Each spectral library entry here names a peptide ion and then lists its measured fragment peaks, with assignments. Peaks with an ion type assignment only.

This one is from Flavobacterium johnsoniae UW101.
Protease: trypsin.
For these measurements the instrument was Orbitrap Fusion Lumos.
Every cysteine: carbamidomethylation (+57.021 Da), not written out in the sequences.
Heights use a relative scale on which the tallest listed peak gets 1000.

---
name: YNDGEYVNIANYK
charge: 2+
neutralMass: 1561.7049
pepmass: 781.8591
mz_values: [136.08, 147.11, 186.09, 187.07, 200.14, 214.12, 228.13, 230.08, 250.12, 261.09, 278.11, 287.10, 299.17, 302.10, 310.18, 350.13, 376.11, 377.18, 393.14, 407.19, 413.21, 416.14, 424.22, 433.14, 465.16, 478.23, 490.27, 495.26, 561.19, 562.18, 579.21, 608.34, 705.36, 722.38, 821.45, 967.49, 984.51, 1113.55, 1153.56, 1170.58, 1268.58, 1285.61, 1399.66]
intensity_values: [1000, 88, 35, 32, 34, 29, 49, 105, 118, 157, 230, 35, 48, 78, 190, 55, 67, 99, 100, 89, 42, 67, 193, 68, 28, 51, 35, 346, 25, 52, 55, 125, 42, 331, 226, 35, 291, 63, 43, 161, 46, 173, 37]
assignment: ["imm Y", "y(1)", "internal AN", "internal GE", "internal NI-CO", "internal VN", "internal NI", "internal ND", "a(2)", "b(2)-NH3", "b(2)", "internal NDG", "internal NIA", "internal DGE", "y(2)", "internal GEY", "b(3)-NH3", "internal YVN", "b(3)", "y(3)-NH3", "internal NIAN", "internal NDGE", "y(3)", "b(4)-NH3", "internal DGEY", "y(4)-NH3", "internal YVNI", "y(4)", "b(5)-H2O", "b(5)-NH3", "b(5)", "y(5)", "y(6)-NH3", "y(6)", "y(7)", "y(8)-NH3", "y(8)", "y(9)", "y(10)-NH3", "y(10)", "y(11)-NH3", "y(11)", "y(12)"]
Posterior probability: 0.99